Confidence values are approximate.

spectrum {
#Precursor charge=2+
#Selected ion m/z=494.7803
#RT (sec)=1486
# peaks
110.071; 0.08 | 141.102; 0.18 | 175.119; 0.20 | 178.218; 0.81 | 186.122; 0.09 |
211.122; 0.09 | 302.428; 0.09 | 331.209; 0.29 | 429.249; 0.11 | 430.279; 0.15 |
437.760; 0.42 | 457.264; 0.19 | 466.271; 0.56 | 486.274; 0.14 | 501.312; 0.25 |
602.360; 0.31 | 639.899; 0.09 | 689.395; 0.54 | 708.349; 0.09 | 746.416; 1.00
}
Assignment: K[GG]GSTAVGVR [99%]
Modified residues: a diglycine remnant of ubiquitin on K1
Molecular formula: C40H73N15O14
Monoisotopic mass: 987.5461 Da
Precursor error: -0.1 ppm
Bonds covered: 7 of 8
Source protein: Proteasome subunit alpha type-7 (PSMA7, O14818)
Position in protein: 28-36
Stretches of unproven order: G7-V8
Fragment ions: 175.119 y1 | 331.209 y3 | 430.279 y4 | 501.312 y5 | 602.360 y6 | 689.395 y7 | 746.416 y8 | 486.274 precursor-NH3^2

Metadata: The sample was prepared from Homo sapiens. Conditions of this sample: strain: HEK293T; material: cells; genotype: mysterin RING finger and RZ finger mutant (H4014N/H4509A) overexpression; extract: K-ε-GG ubiquitin remnant peptide enrichment. The digesting enzyme was trypsin. The peptide ions were fragmented by HCD; the mass spectrometer was Orbitrap Fusion Lumos.